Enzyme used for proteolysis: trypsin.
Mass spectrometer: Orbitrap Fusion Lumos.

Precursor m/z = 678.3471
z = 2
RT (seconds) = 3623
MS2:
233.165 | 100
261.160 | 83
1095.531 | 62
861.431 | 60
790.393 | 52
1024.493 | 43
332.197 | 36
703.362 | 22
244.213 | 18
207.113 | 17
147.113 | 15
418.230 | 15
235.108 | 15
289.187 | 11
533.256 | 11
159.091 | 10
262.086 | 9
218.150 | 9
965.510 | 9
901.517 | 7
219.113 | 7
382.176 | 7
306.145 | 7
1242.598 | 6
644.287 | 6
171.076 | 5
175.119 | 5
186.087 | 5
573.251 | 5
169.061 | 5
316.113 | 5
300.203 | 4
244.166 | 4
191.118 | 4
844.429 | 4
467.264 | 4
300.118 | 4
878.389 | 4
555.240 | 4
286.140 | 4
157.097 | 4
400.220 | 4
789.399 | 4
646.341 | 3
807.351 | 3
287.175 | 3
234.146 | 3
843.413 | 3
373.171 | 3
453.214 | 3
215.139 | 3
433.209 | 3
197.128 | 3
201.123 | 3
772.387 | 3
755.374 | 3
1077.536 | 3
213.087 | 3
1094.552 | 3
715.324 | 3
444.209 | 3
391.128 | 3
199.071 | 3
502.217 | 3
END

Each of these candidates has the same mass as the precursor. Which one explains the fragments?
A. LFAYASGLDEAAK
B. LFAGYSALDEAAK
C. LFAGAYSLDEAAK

Final answer: A, LFAYASGLDEAAK.

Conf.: firm
Peaks accounted for:
* 147.113 = y1
* 191.118 = int. FA-CO
* 201.123 = y2-NH3
* 207.113 = int. AY-CO
* 218.150 = y2
* 219.113 = int. FA
* 233.165 = a2
* 235.108 = int. AY
* 261.160 = b2
* 286.140 = int. GLD
* 289.187 = y3
* 306.145 = int. AYA
* 316.113 = int. DEA
* 332.197 = b3
* 373.171 = int. SGLD
* 382.176 = int. FAY
* 400.220 = y4-H2O
* 418.230 = y4
* 453.214 = int. FAYA
* 533.256 = y5
* 646.341 = y6
* 703.362 = y7
* 772.387 = y8-H2O
* 790.393 = y8
* 843.413 = y9-H2O
* 861.431 = y9
* 1024.493 = y10
* 1095.531 = y11
* 1242.598 = y12